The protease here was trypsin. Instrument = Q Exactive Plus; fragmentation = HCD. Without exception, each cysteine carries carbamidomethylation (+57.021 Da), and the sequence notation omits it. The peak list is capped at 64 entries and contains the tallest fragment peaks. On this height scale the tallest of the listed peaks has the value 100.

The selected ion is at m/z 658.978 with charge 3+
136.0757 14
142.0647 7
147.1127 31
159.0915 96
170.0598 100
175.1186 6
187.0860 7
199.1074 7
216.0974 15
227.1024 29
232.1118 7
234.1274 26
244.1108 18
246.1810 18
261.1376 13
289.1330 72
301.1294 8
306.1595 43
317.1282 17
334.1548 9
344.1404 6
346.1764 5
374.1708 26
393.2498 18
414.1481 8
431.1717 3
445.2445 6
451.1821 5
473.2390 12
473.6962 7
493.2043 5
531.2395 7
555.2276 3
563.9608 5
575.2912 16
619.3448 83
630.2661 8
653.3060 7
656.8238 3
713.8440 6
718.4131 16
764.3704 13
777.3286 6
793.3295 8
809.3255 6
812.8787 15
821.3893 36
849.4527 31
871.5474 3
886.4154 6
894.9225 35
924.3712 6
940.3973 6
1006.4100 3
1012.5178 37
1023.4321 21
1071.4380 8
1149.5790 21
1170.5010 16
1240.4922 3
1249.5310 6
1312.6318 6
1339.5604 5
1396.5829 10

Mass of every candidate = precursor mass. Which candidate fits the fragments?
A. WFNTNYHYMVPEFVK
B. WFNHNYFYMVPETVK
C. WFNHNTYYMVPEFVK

A, peptide WFNTNYHYMVPEFVK.

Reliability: 0.99
Peak labels:
- imm. Y, 136.08
- y1, 147.11
- imm. W, 159.09
- internal PE-CO, 199.11
- internal NT, 216.10
- internal PE, 227.10
- y2, 246.18
- internal YH, 301.13
- a2, 306.16
- b2, 334.15
- internal PEF, 374.17
- y3, 393.25
- b3-NH3, 431.17
- internal VPEF, 473.24
- b7-NH3(2+), 473.70
- internal NTNY, 493.20
- b4-H2O, 531.24
- b8-NH3(2+), 555.23
- y9(2+), 575.29
- y5, 619.34
- parent-NH3(3+), 653.31
- y10(2+), 656.82
- y11(2+), 713.84
- y6, 718.41
- y12(2+), 764.37
- b6-NH3, 809.33
- y13-NH3(2+), 812.88
- y13(2+), 821.39
- y7, 849.45
- y14-NH3(2+), 886.42
- y14(2+), 894.92
- y8, 1012.52
- y9, 1149.58
- b9-NH3, 1240.49
- y10, 1312.63
- b10-NH3, 1339.56